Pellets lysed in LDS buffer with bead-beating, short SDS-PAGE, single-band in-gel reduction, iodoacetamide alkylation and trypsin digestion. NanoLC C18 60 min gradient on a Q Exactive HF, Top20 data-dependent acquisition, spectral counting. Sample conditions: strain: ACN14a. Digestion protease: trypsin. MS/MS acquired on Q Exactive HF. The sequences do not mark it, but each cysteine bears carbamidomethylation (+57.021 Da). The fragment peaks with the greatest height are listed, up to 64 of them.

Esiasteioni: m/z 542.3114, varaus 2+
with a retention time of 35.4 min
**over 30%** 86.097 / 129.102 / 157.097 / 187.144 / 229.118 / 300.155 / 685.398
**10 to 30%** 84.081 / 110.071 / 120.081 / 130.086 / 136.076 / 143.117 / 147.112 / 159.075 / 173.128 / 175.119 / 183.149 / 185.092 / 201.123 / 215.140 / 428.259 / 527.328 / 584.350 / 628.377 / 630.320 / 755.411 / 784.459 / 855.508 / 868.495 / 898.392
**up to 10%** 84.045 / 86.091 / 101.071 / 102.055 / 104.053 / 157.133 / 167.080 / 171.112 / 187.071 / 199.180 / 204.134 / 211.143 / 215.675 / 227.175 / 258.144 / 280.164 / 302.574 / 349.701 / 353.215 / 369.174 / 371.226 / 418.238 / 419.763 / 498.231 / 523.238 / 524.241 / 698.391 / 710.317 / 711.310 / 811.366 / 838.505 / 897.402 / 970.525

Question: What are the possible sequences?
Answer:
#1 IDAVTGPAALR (confidence 99%)

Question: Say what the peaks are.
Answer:
86.097	imm. L/I
143.117	int AV-28
159.075	int TG
171.112	int AV
175.119	y1
187.071	int DA
201.123	a2
229.118	b2
258.144	int VTG
300.155	b3
353.215	int PAAL
428.259	y9(2+)
527.328	y5
584.350	y6
685.398	y7
784.459	y8
855.508	y9
970.525	y10

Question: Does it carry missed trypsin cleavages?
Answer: None present.

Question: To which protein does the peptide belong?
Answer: Uncharacterized protein (FRAAL6191, Q0RCL0), residues 93 to 103.